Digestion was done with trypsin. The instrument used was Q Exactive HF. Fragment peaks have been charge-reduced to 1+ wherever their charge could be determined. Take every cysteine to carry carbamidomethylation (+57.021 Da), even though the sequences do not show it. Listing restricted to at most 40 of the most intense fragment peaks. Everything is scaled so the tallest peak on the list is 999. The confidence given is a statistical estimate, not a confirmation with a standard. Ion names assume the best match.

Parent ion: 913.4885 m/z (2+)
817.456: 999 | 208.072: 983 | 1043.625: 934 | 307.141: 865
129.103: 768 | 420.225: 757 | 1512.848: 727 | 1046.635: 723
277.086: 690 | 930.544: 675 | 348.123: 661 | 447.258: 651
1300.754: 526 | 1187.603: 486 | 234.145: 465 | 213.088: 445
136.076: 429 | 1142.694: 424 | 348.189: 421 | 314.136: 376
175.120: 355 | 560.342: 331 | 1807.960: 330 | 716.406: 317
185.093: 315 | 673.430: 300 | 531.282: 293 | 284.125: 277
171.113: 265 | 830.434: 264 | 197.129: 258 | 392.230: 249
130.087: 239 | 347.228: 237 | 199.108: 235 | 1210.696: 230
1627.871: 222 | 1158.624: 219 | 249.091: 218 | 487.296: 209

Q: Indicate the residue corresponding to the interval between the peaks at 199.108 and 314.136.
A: The difference is 115.028, which corresponds to aspartate (D), residue mass 115.027.

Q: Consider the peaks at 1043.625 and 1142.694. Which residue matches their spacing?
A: The two peaks differ by 99.069; this matches valine (V), residue mass 99.068.

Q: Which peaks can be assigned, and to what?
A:
y9 817.456
y11 1043.625
y16 1512.848
y10 930.544
y14 1300.754
y12 1142.694
b3 314.136
y1 175.120
y8 716.406
a2 171.113
b2 199.108
y17 1627.871

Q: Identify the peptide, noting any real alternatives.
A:
* TPDPDGTVLITGGLGSLGR, 99%

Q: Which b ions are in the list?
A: b2 and b3.

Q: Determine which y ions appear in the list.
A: y1, y8, y9, y10, y11, y12, y14, y16 and y17.